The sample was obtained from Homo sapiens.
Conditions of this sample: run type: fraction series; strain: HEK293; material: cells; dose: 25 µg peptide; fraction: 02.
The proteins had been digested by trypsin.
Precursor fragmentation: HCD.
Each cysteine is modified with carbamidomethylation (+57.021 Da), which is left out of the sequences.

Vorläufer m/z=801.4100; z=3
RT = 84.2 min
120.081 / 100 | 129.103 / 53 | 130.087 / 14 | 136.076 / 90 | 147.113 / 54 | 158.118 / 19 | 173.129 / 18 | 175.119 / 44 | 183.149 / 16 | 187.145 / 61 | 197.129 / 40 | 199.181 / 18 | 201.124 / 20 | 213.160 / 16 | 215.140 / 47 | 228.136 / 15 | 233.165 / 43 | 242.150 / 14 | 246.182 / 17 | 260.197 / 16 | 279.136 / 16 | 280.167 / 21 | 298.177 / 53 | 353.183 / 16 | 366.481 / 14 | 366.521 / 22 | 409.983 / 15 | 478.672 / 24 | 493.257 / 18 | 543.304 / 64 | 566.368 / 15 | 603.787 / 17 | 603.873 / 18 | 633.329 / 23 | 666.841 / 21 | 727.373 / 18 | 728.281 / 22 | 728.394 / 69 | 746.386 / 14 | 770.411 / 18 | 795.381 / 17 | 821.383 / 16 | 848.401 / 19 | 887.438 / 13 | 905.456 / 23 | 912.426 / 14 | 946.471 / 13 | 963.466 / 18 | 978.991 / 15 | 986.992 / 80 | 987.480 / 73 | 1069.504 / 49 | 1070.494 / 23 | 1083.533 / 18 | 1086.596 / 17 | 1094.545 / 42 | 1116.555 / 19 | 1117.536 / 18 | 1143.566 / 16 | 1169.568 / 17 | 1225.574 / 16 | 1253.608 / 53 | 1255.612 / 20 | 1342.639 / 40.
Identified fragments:
m/z 147.113: y1
m/z 246.182: y2
m/z 746.386: y6
m/z 1116.555: y9
m/z 1253.608: y10
m/z 727.373: y12^2
m/z 987.480: y16^2
m/z 1094.545: y18^2
m/z 215.140: b2
m/z 129.103: y1-18
m/z 130.087: y1-17
m/z 197.129: b2-18
m/z 298.177: b3-18
m/z 187.145: a2
m/z 493.257: IHNQ internal
m/z 136.076: Imm-Y
Best match: LTTLYEN(deam)LSIHNQQLEEEVK
Estimated probability: 85%
PTMs: deamidation on N7 | Protein match: Serine/threonine-protein kinase MRCK alpha (CDC42BPA, Q5VT25) | Location: 786-805 | Taxon: Homo sapiens | Observed mass: 2401.208 Da